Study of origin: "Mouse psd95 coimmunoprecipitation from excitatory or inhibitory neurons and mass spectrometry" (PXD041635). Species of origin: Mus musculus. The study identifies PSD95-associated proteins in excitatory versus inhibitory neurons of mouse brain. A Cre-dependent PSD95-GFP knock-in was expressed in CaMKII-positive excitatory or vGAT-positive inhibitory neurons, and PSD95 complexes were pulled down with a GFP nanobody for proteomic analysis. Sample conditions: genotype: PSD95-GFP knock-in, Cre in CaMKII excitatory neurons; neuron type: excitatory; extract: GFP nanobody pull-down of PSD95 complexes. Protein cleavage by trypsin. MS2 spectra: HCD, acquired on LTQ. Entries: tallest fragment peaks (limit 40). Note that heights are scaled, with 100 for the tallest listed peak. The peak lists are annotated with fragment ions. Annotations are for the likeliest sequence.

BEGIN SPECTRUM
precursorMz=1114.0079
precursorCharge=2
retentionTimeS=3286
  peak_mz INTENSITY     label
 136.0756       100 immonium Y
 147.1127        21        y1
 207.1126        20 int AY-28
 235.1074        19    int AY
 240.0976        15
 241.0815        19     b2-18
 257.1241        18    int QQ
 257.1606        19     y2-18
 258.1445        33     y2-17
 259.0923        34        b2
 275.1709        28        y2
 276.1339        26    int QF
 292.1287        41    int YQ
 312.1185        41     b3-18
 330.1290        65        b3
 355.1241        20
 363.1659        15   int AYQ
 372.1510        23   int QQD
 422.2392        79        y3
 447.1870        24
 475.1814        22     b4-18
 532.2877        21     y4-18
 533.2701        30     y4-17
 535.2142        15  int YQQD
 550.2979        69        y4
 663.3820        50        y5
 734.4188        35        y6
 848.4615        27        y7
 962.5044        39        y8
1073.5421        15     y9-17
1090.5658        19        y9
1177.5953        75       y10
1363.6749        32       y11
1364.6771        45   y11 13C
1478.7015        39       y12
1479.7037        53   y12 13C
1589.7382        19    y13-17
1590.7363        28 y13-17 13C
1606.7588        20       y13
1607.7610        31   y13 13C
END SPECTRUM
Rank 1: EEAYQQDWSQNNALQFQK
Certainty: almost certain
PTMs: none
Elemental formula: C97H139N27O34
Monoisotopic mass: 2225.9978 Da
Explained intensity: 96%
Protein match: Glutamate receptor ionotropic, NMDA 2A (Grin2a, P35436)
Taxon: Mus musculus
Order not fixed by the main ion series: Y4-Q5